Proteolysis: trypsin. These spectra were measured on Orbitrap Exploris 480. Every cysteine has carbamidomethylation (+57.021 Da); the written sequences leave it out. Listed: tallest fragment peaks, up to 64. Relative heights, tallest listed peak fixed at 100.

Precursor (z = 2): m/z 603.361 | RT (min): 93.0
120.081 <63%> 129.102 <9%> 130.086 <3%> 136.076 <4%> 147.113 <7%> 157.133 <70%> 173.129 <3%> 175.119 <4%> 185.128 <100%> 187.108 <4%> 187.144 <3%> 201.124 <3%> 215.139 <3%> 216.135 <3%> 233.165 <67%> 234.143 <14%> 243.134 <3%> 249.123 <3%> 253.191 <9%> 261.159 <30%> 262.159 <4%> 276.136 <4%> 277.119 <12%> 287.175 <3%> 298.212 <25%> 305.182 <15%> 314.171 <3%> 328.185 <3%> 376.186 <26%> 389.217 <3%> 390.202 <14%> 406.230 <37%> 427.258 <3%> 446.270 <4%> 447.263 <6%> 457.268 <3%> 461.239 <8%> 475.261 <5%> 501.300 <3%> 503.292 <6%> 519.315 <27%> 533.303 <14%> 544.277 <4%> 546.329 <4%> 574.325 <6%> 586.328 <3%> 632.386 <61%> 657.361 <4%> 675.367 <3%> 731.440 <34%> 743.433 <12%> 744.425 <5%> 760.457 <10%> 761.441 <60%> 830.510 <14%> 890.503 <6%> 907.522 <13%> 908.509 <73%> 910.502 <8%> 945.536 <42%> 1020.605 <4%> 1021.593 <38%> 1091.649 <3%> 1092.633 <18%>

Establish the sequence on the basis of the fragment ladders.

Neutral mass 1204.707 Da (precursor m/z 603.361, 2+).

y ladder, read from the C-terminal end, beginning with water plus a proton (19.018):
y1 147.113: +128.095 = K
y2 234.143: +87.030 = S
y3 305.182: +71.039 = A
y4 406.230: +101.048 = T
y5 519.315: +113.085 = L/I
y7 761.441: +242.126 = tentatively E + L/I, or K + N, order unknown
y8 908.509: +147.068 = F
y9 1021.593: +113.084 = L/I
y10 1092.633: +71.040 = A
MH+ - last y ion: 113.08 = L/I

b series | from N-terminus | start H+ (1.007):
b2 185.128: +184.121 = tentatively A + L/I, order unknown
b3 298.212: +113.084 = L/I
b5 574.325: +276.113 = tentatively E + F, order unknown

From b 574.325, y 761.441 and the neutral mass: 129.04 = perhaps E
From b 574.325, y 519.315 and the neutral mass: 113.08 = L/I

Putting the steps together: LALF[129.04]LLTASK. This is not a full sequence. Any L could be I.

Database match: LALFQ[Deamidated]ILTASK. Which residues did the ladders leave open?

Q[Deamidated] weighs 129.043, for the gap of 129.04.
Calculated mass 1204.707 Da; observed 1204.707 Da.

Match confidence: 98%
Fragment matches: imm F = 120.081, y(1)-18 = 129.102, y(1)-17 = 130.086, y(1) = 147.113, a(2) = 157.133, b(2) = 185.128, internal LT-28 = 187.144, internal LT = 215.139, y(2)-18 = 216.135, internal LF-28 = 233.165, y(2) = 234.143, internal Q[Deamidated]I = 243.134, internal FQ[Deamidated]-28 = 249.123, internal LF = 261.159, internal FQ[Deamidated] = 277.119, y(3)-18 = 287.175, b(3) = 298.212, y(3) = 305.182, internal LFQ[Deamidated] = 390.202, y(4) = 406.230, internal Q[Deamidated]ILT = 457.268, internal ALFQ[Deamidated] = 461.239, y(5)-18 = 501.300, y(5) = 519.315, a(5) = 546.329, b(5) = 574.325, y(7)-18 = 743.433, y(7) = 761.441, y(8)-18 = 890.503, y(8) = 908.509, y(9) = 1021.593, y(10) = 1092.633